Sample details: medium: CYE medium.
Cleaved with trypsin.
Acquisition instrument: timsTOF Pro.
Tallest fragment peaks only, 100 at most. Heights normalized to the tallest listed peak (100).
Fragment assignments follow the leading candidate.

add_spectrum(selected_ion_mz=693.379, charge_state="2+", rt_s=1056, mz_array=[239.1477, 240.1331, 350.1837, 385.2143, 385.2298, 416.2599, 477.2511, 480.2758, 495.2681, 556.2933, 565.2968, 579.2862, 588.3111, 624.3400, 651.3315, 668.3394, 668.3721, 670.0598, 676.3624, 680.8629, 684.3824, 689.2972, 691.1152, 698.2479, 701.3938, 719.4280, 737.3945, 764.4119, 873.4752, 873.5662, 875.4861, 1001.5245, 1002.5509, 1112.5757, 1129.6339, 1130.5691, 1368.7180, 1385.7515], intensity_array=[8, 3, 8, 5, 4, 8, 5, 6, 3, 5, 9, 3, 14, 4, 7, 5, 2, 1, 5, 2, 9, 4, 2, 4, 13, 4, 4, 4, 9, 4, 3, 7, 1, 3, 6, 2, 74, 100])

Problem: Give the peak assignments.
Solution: y4 (416.2599), y6 (588.3111), y7 (701.3938), y9 (873.4752), y10 (1001.5245), y11 2+ (565.2968), b3 (385.2143), y11-NH3 (1112.5757), y11-H2O 2+ (556.2933), b2-H2O (239.1477), b2-NH3 (240.1331), b4-H2O (495.2681), b6-NH3 (668.3394), parent-H2O 2+ (684.3824), parent (1385.7515)

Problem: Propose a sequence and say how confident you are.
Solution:
#1 QKQQTALGDVAAR [99%]

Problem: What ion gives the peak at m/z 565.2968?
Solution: For m/z 565.2968, the assignment is y11 2+: the last 11 residues (QQTALGDVAAR), charge 2+.

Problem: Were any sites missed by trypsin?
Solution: Yes; the enzyme missed 1, after K2.

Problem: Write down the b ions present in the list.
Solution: b3.